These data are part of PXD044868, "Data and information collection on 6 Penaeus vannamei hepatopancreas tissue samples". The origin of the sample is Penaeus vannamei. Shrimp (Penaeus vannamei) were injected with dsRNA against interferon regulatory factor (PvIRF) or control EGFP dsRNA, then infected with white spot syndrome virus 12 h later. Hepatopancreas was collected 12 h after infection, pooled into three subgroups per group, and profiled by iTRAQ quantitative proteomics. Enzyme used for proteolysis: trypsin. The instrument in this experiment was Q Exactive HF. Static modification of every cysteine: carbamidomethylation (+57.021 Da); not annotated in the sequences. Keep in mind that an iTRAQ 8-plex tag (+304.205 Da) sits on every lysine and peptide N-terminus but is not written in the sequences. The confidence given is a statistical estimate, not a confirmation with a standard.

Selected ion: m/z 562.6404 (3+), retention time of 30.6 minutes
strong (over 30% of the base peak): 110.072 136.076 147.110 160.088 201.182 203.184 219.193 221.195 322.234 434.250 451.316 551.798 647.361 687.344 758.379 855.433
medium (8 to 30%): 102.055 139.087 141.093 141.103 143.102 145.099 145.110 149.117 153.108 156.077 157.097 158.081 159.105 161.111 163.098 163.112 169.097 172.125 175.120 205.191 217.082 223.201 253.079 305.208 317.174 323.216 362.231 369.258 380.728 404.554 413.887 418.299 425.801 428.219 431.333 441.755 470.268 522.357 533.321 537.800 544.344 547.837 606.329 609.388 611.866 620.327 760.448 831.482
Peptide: EVNLAPAGAERPSA (0.99)
PTMs: only the fixed ones
Formula: C65[13C]7H120N21[15N]O24
Calculated monoisotopic mass: 1684.9051 Da
Share of listed intensity explained: 23%
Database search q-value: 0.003
Taxon: Penaeus vannamei
Neutral mass: 1684.899 Da
Cleavage: one end was not made by the enzyme
Stretches of unproven order: G8-A14
Fragment ions:
- b3, 647.361
- y9, 855.433
- b1, 434.250
- y7, 687.344
- y8, 758.379
- b4, 760.448
- y9(2+), 428.219
- b2, 533.321
- b5, 831.482
- Imm-E, 102.055